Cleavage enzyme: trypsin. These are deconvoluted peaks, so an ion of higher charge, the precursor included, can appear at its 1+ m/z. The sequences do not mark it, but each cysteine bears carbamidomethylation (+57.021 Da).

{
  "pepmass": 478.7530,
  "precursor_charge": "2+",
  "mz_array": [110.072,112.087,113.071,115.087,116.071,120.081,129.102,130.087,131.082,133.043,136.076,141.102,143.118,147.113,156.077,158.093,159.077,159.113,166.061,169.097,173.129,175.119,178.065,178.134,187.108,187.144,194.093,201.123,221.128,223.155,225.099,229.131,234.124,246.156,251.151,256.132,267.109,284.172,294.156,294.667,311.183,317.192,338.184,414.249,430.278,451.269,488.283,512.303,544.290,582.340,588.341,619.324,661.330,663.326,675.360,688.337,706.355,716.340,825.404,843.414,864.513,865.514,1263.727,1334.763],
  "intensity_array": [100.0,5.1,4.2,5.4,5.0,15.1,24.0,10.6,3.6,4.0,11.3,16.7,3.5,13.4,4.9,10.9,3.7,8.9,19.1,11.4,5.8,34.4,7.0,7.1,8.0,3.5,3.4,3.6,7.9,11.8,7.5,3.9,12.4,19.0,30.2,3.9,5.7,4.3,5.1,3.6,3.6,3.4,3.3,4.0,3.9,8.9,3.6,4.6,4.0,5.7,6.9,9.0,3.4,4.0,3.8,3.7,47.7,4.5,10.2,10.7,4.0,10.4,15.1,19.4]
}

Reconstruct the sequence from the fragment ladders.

Neutral precursor mass: 955.491 Da, from m/z 478.7530 at charge 2+.

y ladder as read from the C-terminus, with water plus a proton (19.018) as the base:
y1 175.119: +156.101 = R
y2 246.156: +71.037 = A
y4 488.283: +242.127 = maybe E + L/I, or K + N; order not shown
y5 619.324: +131.041 = M
y6 706.355: +87.031 = S
y7 843.414: +137.059 = H
From: last y ion; to: whole peptide (MH+); difference: 113.08 = L/I

b ions read from the N-terminal end; the starting point is a proton (1.007):
b2 251.151: +250.144 = maybe H + L/I; order not shown
b3 338.184: +87.033 = S

Combined: LHSM<gap 242.127>AR. These steps give only the mass of each gap. L is written for L/I.

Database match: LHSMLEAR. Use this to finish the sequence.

242.127: LE, 242.127 by calculation
The peptide's calculated mass is 955.491 Da.

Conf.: confident, 99%
Fragment matches: {"imm(H)": 110.072, "imm(R-NH3)": 112.087, "y1-NH3": 158.093, "y1": 175.119, "a2": 223.155, "internal HS": 225.099, "y2-NH3": 229.131, "y2": 246.156, "b2": 251.151, "b3": 338.184, "y4": 488.283, "y5": 619.324, "y6": 706.355, "y7-H2O": 825.404, "y7": 843.414}